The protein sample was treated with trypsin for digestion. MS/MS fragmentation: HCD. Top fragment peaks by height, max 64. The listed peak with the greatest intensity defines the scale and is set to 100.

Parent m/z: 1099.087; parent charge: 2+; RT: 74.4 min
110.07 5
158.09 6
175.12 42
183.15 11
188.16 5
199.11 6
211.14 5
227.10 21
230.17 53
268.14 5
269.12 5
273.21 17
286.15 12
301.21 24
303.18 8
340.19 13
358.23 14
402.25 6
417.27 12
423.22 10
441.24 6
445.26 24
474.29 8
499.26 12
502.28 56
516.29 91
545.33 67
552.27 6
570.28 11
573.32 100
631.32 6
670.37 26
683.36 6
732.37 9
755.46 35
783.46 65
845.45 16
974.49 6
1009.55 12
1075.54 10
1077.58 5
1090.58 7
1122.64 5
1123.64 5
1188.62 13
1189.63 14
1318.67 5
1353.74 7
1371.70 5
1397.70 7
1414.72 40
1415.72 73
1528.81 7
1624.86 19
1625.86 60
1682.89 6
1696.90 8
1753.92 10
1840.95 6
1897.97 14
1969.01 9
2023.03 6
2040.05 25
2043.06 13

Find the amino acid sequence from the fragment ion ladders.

The neutral mass of the precursor (m/z 1099.087, 2+) is 2196.159 Da.

Take water plus a proton (19.018) as the start and read the y series from the C-terminus:
y1 175.12: +156.10 = R
y2 303.18: +128.06 = Q
y3 402.25: +99.07 = V
y4 516.29: +114.04 = N
y5 631.32: +115.03 = D
y6 732.37: +101.05 = T
y7 845.45: +113.08 = L/I
y8 974.49: +129.04 = E
y9 1075.54: +101.05 = T
y10 1188.62: +113.08 = L/I
y12 1414.72: +226.10 = a gap that may be E + P (this step gives no order)
y14 1624.86: +210.14 = a gap that may be L/I + P (this step gives no order)
End of the y ladder to MH+: 572.31 = a gap, not read here

Series: b; read from: N-terminus; start: a proton (1.007):
b1 301.21: +300.20 = A with the terminal +229.16
b2 358.23: +57.02 = G
b3 445.26: +87.03 = S
b4 502.28: +57.02 = G
b5 573.32: +71.04 = A
b6 670.37: +97.05 = P
b7 783.46: +113.09 = L/I
b9 1009.55: +226.09 = a gap that may be E + P (this step gives no order)
b10 1122.64: +113.09 = L/I

Putting the steps together: [TMT6plex]-AGSGAPL[226.09]LTELTDNVQR. This is not a full sequence. L = Leu or Ile.

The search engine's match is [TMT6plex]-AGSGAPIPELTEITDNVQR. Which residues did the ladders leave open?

PE accounts for the 226.09 gap (calc. 226.095).
The peptide's calculated mass is 2196.159 Da.

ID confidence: 0.99
Marked peaks: 175.12 y1; 303.18 y2; 402.25 y3; 516.29 y4; 631.32 y5; 732.37 y6; 845.45 y7; 974.49 y8; 1075.54 y9; 1188.62 y10; 1414.72 y12; 1624.86 y14; 301.21 b1; 358.23 b2; 445.26 b3; 502.28 b4; 573.32 b5; 670.37 b6; 783.46 b7; 1009.55 b9; 1122.64 b10; 158.09 y1-17; 286.15 y2-17; 499.26 y4-17; 1397.70 y12-17; 273.21 a1; 417.27 a3; 474.29 a4; 545.33 a5; 755.46 a7; 1090.58 prec-17^2+; 183.15 internal PI-28; 199.11 internal PE-28; 211.14 internal PI; 227.10 internal PE; 340.19 internal IPE; 441.24 internal PELT; 570.28 internal PELTE; 683.36 internal PELTEI; 230.17 cleaved tag; 1123.64 b10 iso1; 1189.63 y10 iso1